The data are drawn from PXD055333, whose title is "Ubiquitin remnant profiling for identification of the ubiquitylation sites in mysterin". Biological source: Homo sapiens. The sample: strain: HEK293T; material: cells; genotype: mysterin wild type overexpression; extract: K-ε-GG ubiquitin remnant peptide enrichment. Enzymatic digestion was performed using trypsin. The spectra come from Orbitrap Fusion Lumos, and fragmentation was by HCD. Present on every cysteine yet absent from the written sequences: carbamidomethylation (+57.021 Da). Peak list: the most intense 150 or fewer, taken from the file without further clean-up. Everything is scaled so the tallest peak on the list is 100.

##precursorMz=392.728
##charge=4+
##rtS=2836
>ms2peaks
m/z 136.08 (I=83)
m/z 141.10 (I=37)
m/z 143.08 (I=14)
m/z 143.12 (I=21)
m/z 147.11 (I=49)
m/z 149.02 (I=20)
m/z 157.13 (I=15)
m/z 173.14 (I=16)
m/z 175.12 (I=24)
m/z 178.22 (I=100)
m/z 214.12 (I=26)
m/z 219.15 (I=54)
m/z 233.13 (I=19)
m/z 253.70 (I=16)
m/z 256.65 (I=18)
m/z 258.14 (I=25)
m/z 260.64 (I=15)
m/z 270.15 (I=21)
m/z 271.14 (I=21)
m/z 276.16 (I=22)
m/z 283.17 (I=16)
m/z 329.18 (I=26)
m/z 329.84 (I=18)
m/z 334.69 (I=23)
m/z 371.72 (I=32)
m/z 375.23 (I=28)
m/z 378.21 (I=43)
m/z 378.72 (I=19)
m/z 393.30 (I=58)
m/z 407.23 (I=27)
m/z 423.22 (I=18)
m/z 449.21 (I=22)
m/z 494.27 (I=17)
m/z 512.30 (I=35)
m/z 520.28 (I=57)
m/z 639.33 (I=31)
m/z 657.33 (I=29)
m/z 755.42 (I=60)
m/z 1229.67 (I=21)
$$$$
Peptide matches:
- STVVK[+114.0429]AISGVHTVR (90%)
Mods: a diglycine remnant of ubiquitin on K5
Monoisotopic mass: 1566.8842 Da
Intensity explained: 22%
Bond coverage: 5 of 13
Measured neutral mass: 1566.883 Da
Stretches of unproven order: S1-I7, G9-V10, T12-V13
Explained peaks:
y1: 175.12
y3: 375.23
y4^2+: 256.65
y6^2+: 334.69
y7: 755.42
y7^2+: 378.21
b3-H2O: 270.15
internal ISG: 258.14
y7^2+ isotope: 378.72